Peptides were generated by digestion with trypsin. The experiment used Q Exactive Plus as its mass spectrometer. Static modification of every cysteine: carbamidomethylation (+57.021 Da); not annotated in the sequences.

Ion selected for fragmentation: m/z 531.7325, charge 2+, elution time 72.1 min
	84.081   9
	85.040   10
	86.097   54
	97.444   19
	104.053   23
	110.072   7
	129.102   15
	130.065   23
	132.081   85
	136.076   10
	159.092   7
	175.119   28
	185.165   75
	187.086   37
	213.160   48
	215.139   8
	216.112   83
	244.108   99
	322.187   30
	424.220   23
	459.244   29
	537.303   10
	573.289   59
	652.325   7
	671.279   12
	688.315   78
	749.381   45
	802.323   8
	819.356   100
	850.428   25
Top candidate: GWMDNHFR (prob. 0.99)
Modified residues: none
Formula: C47H63N15O12S
Monoisotopic mass: 1061.4501 Da
Bond coverage: 6 of 7
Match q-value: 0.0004
Observed mass: 1061.450 Da
Stretches of unproven order: G1-W2
Peak labels: 819.356 (y(6)); 244.108 (b(2)); 216.112 (a(2)); 688.315 (y(5)); 573.289 (y(4)); 322.187 (y(2)); 459.244 (y(3)); 175.119 (y(1)); 104.053 (imm M); 802.323 (y(6)-NH3); 159.092 (imm W); 110.072 (imm H)